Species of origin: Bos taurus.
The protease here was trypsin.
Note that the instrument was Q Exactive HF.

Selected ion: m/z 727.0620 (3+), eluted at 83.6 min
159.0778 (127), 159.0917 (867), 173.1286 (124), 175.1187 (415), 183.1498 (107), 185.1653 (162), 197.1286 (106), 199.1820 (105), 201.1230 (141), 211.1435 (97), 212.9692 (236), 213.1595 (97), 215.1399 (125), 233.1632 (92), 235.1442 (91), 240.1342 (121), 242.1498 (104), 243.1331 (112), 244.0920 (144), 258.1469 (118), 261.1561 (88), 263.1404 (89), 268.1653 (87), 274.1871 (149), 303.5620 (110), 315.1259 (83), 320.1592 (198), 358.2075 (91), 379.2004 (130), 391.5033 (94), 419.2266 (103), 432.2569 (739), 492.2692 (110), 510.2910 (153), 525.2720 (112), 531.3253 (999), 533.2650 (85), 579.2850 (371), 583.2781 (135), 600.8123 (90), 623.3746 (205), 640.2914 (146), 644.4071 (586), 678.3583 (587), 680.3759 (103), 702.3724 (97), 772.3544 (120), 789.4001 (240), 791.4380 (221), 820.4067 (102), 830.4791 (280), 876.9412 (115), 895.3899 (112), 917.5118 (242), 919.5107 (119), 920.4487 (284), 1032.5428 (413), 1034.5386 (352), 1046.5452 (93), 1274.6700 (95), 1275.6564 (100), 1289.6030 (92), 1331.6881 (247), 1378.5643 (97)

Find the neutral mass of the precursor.
Taking the proton mass 1.00728 off the m/z and then multiplying by 3 gives 2178.164 Da.

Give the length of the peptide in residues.
A total of 20 residues.

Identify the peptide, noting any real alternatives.
LEGPLLGPQELDSWLVGTVR
Probability correct: 0.99

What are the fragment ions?
- internal GT, 159.08
- immonium W, 159.09
- internal TV-CO, 173.13
- y1, 175.12
- internal PL-CO, 183.15
- internal LV-CO, 185.17
- internal TV, 201.12
- internal PL, 211.14
- internal LV, 213.16
- a2, 215.14
- b2, 243.13
- internal GPL, 268.17
- y2, 274.19
- y3-NH3, 358.21
- b4-H2O, 379.20
- y4, 432.26
- b5, 510.29
- y5, 531.33
- b6, 623.37
- y6, 644.41
- y7, 830.48
- y8, 917.51
- y9, 1032.54
- y11, 1274.67
- b13-H2O, 1331.69

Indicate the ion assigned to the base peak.
m/z 531.3253 is identified as y5, representing the last 5 residues (VGTVR), charge 1+.

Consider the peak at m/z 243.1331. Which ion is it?
mz=243.1331; ion=b2; description=the first 2 residues (LE), charge 1+

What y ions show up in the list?
y1, y2, y4, y5, y6, y7, y8, y9 and y11.